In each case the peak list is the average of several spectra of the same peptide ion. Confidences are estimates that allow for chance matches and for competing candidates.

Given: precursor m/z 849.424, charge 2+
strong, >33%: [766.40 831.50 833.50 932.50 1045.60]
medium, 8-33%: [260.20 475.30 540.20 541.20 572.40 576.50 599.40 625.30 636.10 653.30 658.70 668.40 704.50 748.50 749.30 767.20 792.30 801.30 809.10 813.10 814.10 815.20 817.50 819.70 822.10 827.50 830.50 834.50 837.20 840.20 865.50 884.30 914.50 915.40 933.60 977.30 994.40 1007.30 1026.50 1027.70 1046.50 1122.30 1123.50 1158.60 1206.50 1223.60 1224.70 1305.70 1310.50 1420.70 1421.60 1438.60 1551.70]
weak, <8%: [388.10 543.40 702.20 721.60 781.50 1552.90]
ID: NYDM[Oxidation]IIVEQTSQLK
Conf.: 99%
Modifications: oxidation on M4
Chemical formula: C73H120N18O26S
Calculated monoisotopic mass: 1696.8342 Da
Protein: Myosin-52 (myo52, O94477)
Residues: 1031-1044
Organism: Schizosaccharomyces pombe
Order not shown by the fragments: N1-D3, Q9-T10
Assignments: 260.20 y2, 388.10 y3, 475.30 y4, 704.50 y6, 833.50 y7, 932.50 y8, 1045.60 y9, 1158.60 y10, 1305.70 y11, 540.20 b4, 653.30 b5, 766.40 b6, 865.50 b7, 994.40 b8, 1223.60 b10, 1310.50 b11, 1438.60 b12, 1551.70 b13, 914.50 y8-H2O, 749.30 b6-NH3, 1206.50 b10-NH3, 625.30 a5, 1420.70 y12 or b12-H2O, 834.50 y7 13C, 933.60 y8 13C, 1046.50 y9 13C, 1224.70 b10 13C

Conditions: The sample is from Schizosaccharomyces pombe. The spectra were recorded with CID fragmentation. Fragment m/z values are accurate only to about 0.5.